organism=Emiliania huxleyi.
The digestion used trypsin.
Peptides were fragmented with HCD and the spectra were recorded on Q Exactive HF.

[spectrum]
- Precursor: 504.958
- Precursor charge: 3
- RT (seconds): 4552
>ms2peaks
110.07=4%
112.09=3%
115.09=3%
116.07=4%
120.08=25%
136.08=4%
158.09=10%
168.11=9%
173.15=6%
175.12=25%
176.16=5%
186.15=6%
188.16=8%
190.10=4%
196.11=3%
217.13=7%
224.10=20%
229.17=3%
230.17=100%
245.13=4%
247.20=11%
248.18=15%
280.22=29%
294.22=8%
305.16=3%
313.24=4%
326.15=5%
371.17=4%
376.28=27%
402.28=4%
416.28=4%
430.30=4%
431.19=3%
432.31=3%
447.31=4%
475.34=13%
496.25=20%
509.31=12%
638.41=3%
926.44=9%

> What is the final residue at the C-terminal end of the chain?
It is arginine (R).

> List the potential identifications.
#1 [TMT6plex]-K[TMT6plex]PFADSSFR | 99%

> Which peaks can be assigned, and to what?
112.09 → imm(R-NH3)
120.08 → imm(F)
158.09 → y1-NH3
175.12 → y1
196.11 → y3-H2O++
230.17 → intact tag
294.22 → b1++
305.16 → y2-NH3
416.28 → b3++
431.19 → internal PFAD
496.25 → y4
509.31 → b5++
926.44 → y8

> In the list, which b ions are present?
b1, b3 and b5.

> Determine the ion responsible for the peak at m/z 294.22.
The peak at m/z 294.22 is assigned to b1++, which represents the first residue (K), charge 2+.